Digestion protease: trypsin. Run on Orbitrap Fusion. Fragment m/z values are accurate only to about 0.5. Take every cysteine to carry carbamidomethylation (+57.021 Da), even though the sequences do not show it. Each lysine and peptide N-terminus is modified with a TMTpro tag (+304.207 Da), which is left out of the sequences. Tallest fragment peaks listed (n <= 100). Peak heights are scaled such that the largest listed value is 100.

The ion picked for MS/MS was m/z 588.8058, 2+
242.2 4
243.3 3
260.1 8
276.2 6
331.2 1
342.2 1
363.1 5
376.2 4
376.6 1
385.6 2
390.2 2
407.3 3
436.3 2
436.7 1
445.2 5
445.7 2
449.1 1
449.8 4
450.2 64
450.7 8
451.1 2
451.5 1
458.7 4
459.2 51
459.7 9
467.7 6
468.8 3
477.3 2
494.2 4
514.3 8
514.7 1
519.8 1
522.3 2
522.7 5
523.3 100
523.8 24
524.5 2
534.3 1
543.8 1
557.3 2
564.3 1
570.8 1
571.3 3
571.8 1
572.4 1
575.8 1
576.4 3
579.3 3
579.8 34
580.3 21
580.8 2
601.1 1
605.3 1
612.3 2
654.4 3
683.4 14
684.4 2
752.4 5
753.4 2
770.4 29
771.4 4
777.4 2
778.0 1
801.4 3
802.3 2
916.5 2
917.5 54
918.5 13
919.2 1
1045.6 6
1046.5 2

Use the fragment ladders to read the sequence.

With a charge of 2+, the precursor at m/z 588.8058 amounts to 1175.597 Da as a neutral molecule.

y ions in order from the C-terminus, measured from water plus a proton (19.018):
y2 260.1: +241.1 = a gap that may be L/I + Q (this step gives no order)
y3 407.3: +147.2 = F
y4 494.2: +86.9 = S
y5 654.4: +160.2 = C(+57.02)
y6 801.4: +147.0 = F
From the final y ion to the full peptide (MH+): 375.2 = A with the terminal +304.21

Beginning at a proton (1.007), read the b ions from the N-terminus:
b1 376.2: +375.2 = A with the terminal +304.21
b2 523.3: +147.1 = F
b3 683.4: +160.1 = C(+57.02)
b4 770.4: +87.0 = S
b5 917.5: +147.1 = F
b6 1045.6: +128.1 = Q
Spacing between the final b ion and MH+ minus water: 113.0 = L/I

The matched peptide reads AFCSFQI and has a calculated mass of 1175.597 Da. The mass differences alone cannot distinguish L from I.

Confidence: 99%
Identified fragments: b2 523.3, b5 917.5, precursor-H2O++ 579.8, b4 770.4, b3 683.4, b5 iso1 918.5, y2 260.1, b6 1045.6, b4-H2O 752.4, b1 376.2, y4 494.2, b4 iso1 771.4, y2-H2O 242.2, y3 407.3, y5 654.4, y6 801.4, y3-NH3 390.2, b6 iso1 1046.5, b3 iso1 684.4, b4-H2O iso1 753.4, y6 iso1 802.3